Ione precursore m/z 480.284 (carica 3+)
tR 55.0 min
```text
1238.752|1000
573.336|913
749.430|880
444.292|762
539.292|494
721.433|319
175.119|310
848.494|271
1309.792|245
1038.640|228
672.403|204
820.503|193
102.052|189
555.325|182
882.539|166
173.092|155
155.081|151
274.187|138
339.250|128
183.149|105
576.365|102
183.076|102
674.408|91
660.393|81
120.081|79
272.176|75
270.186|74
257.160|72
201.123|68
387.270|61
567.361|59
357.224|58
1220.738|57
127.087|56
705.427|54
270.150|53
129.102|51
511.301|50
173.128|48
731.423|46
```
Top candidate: EASLRPLVEGLVR (high)
Mods: none
Calculated monoisotopic mass: 1437.8304 Da
Intensity explained: 79%
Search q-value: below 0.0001
Order not fixed by the main ion series: P6-L7
Annotated peaks:
```text
1238.752|1000 y11
573.336|913 y5
749.430|880 b7-H2O
444.292|762 y4
539.292|494 b5-H2O
721.433|319 unknown
175.119|310 y1
848.494|271 b8-H2O
1309.792|245 y12
1038.640|228 y9
672.403|204 y6
820.503|193 unknown
102.052|189 unknown
555.325|182 y5-H2O
882.539|166 y8
173.092|155 a2
155.081|151 unknown
274.187|138 y2
339.250|128 unknown
183.149|105 unknown
576.365|102 y10++
183.076|102 b2-H2O
674.408|91 unknown
660.393|81 unknown
120.081|79 unknown
272.176|75 unknown
270.186|74 unknown
257.160|72 y2-NH3
201.123|68 internal-SL
387.270|61 y3
567.361|59 y10-H2O++
357.224|58 internal-SLR
1220.738|57 y11-H2O
127.087|56 unknown
705.427|54 unknown
270.150|53 b5-H2O++
129.102|51 unknown
511.301|50 unknown
173.128|48 internal-SL-CO
731.423|46 unknown
```

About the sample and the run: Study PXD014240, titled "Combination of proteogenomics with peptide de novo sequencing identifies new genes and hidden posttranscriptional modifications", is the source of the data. Taxon: Sordaria macrospora. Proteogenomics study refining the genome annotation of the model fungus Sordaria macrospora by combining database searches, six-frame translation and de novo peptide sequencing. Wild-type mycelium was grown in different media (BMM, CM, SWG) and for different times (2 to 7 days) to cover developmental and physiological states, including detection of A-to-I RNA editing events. Recorded for this sample: strain: R19027 (wild type); genotype: wild type; genome: PRJNA391581; material: mycelium; time: 7 days; medium: BMM liquid medium; method: trypsin digestion, pH 8. enzyme=trypsin.